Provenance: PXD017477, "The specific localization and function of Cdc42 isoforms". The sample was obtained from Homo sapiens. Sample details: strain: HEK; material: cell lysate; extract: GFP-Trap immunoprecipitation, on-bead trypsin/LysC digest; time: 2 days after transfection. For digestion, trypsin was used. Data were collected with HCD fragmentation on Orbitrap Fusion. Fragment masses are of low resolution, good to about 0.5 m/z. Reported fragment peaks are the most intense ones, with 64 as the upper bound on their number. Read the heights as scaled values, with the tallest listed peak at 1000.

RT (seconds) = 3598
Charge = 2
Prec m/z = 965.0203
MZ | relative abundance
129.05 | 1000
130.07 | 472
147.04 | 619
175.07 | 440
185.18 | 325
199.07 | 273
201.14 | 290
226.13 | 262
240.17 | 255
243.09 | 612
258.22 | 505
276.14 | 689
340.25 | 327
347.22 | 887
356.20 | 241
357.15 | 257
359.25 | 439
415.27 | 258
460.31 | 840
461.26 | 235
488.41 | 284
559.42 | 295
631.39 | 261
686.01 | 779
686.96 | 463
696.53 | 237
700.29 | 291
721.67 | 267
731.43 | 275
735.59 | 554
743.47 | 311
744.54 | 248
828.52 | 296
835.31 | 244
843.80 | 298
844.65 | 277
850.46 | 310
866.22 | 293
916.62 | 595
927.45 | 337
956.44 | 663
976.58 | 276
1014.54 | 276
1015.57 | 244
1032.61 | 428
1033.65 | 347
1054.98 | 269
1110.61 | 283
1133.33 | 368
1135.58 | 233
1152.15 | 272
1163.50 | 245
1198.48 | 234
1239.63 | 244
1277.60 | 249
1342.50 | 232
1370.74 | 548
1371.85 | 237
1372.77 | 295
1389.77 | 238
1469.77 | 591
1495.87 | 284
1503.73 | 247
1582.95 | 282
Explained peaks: y1 +K (147.04) | y2 +E (276.14) | y3 +A (347.22) | y4 +L (460.31) | y5 +V (559.42) | b2 +LE (243.09) | b3 +L (356.20) | b7 (828.52) | b8 +V (927.45) | b9 +S (1014.54) | b13 (1370.74) | b13 2+ (686.01) | b14 +V (1469.77) | b14 2+ (735.59) | b15 +L (1582.95) | y1-H2O (129.05) | y12-H2O (1239.63) | b2-NH3 (226.13) | b11-H2O (1110.61) | a4 (415.27) | prec-H2O 2+ (956.44) | y4 13C (461.26)
ID: LELSDNRVSGGLEVLAEK - 0.99
Modified residues: none; Bond coverage: 10 of 17; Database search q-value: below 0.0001; Protein: Acidic leucine-rich nuclear phosphoprotein 32 family member A (ANP32A, P39687); Protein positions: 69-86